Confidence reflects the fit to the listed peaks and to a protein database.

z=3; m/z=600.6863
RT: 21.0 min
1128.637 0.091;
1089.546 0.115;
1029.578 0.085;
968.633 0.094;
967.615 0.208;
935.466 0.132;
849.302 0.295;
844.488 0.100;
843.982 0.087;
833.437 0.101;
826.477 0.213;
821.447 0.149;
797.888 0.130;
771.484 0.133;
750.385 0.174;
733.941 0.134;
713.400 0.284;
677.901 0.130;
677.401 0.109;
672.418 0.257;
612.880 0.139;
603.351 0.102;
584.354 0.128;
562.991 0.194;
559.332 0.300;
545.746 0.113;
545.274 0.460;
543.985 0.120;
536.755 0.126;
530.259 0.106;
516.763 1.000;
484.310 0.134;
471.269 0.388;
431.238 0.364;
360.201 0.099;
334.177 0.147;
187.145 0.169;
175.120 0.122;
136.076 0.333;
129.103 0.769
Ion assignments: y1 +R (175.120), y3 +GQ (360.201), y4 +A (431.238), y5 +K (559.332), y6 +L (672.418), y7 +V (771.484), y9 +PV (967.615), y9(2+) (484.310), y11(2+) +KE (612.880), y12(2+) +E (677.401), y13(2+) +L (733.941), y14(3+) +Y (543.985), y15(2+) +G (843.982), y15(3+) (562.991), b3 +LGY (334.177), b7 (833.437), b9 +PV (1029.578), b10 +V (1128.637), imm(Y) (136.076), y12(2+) isotope (677.901), y15(2+) isotope (844.488)
Candidate: LGYLEKEPVVLKAGQR [0.99]
Calculated mass: 1799.0305 Da
Residues whose order the peaks leave open: K6-E7, P8-V9, G14-Q15

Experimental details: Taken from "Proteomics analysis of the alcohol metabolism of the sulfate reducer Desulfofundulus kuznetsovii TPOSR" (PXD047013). Biological source: Desulfofundulus sp. TPOSR. Conditions of this sample: strain: TPOSR (DSM 110707); genome: GCF_011393055.1; material: cells; treatment: lactate (20 mM) as electron donor; time: mid-exponential phase. Cleaved with trypsin. Tandem mass spectra were obtained on Orbitrap Exploris 480 by means of HCD fragmentation.